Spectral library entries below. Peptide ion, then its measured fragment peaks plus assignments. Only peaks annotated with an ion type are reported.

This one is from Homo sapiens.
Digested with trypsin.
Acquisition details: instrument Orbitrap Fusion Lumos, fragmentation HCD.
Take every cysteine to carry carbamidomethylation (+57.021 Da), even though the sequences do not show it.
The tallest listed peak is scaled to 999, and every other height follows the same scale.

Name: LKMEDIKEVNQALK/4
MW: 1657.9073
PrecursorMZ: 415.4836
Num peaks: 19
129.102 999 y1-H2O+
130.086 271 y1-NH3+
147.113 445 y1+
242.186 221 b2+
260.197 382 y2+
309.152 61 b5++
331.234 233 y3+
357.213 54 internal-DIK
373.226 71 b3+
376.117 118 internal-MED
442.266 195 y4-NH3+
459.293 68 y4+
494.262 74 b8++
504.212 110 internal-KMED
543.796 88 b9++
599.286 51 b5-H2O+
600.818 62 b10++
617.296 294 b5+
730.380 101 b6+
Match probability: 99%

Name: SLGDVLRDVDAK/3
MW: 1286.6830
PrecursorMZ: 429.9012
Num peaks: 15
129.102 169 y1-H2O+
130.086 82 y1-NH3+
147.113 169 y1+
173.128 999 a2+
200.139 53 y2-H2O+
201.123 157 b2+
218.150 481 y2+
272.124 31 internal-GDV
333.177 31 y3+
432.245 40 y4+
458.266 93 y8++
544.290 468 y10++
600.833 46 y11++
798.444 44 y7-H2O+
816.456 36 y7+
Match probability: 99%

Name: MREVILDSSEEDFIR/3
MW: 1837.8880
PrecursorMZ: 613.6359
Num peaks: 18
120.080 317 imm. F
175.119 200 y1+
199.180 333 internal-IL-CO
227.175 142 internal-IL
229.118 189 internal-EV
288.203 150 y2+
435.271 202 y3+
516.259 208 b4+
550.298 365 y4+
601.347 136 a5+
629.341 999 b5+
679.340 488 y5+
742.427 312 b6+
808.383 454 y6+
857.456 374 b7+
895.414 298 y7+
982.447 261 y8+
1097.474 246 y9+
Match probability: 99%

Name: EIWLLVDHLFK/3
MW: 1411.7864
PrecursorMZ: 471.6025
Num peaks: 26
120.080 97 imm. F
129.102 91 y1-H2O+
130.086 91 y1-NH3+
147.112 143 y1+
159.091 999 imm. W
199.180 306 internal-LL-CO
215.139 705 a2+
225.122 85 b2-H2O+
227.175 140 internal-LL
243.134 84 b2+
272.175 458 internal-IW-CO
294.180 148 y2+
300.170 258 internal-IW
352.161 116 internal-VDH
366.177 115 internal-DHL
379.713 187 y6++
411.202 232 b3-H2O+
436.254 445 y7++
465.244 127 internal-LVDH
492.798 126 y8++
544.325 201 y4+
577.323 188 y9-NH3++
659.350 333 y5+
758.419 629 y6+
871.503 555 y7+
984.590 139 y8+
Match probability: 99%

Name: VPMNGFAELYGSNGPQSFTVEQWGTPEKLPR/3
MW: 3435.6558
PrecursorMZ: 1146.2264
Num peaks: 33
169.133 221 a2+
197.128 251 b2+
272.171 587 y2+
343.143 269 internal-PMN
385.255 290 y3+
513.350 240 y4+
646.301 184 b6+
739.445 999 y6+
840.493 208 y7+
846.381 257 b8+
897.513 954 y8+
959.464 313 b9+
1000.515 272 y17++
1029.024 258 y18++
1083.592 685 y9+
1105.504 187 b10-NH3+
1122.526 296 b10+
1140.553 359 parent-NH3+++
1158.071 821 y21++
1211.651 482 y10+
1239.602 680 y22++
1287.638 178 y23-NH3++
1296.146 363 y23++
1340.693 721 y11+
1360.666 297 y24++
1396.184 330 y25++
1396.684 691 y25++ isotope
1437.645 200 b14+
1439.761 344 y12+
1498.229 260 y27++
1540.807 517 y13+
1687.878 213 y14+
1774.901 188 y15+
Match probability: 99%